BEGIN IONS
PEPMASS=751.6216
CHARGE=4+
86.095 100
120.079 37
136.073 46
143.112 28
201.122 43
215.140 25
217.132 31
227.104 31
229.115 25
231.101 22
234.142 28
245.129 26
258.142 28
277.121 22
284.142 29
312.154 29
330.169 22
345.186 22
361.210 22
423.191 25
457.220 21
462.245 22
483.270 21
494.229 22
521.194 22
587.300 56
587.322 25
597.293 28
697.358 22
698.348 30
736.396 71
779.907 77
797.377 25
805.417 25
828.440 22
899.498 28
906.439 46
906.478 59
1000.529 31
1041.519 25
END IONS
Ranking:
1) ETPFLSNPGTNLVFEDEITALQPEVDK (toss-up)
Neutral mass: 3002.457 Da
Peaks accounted for:
y3+	361.210
y5+	587.300
y7+	828.440
y8+	899.498
y9+	1000.529
b2+	231.101
y6-H2O+	697.358
y6-NH3+	698.348
imm. L/I	86.095
imm. F	120.079

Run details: Sample from Homo sapiens. Protein digestion was performed with trypsin. Instrument | TripleTOF 5600.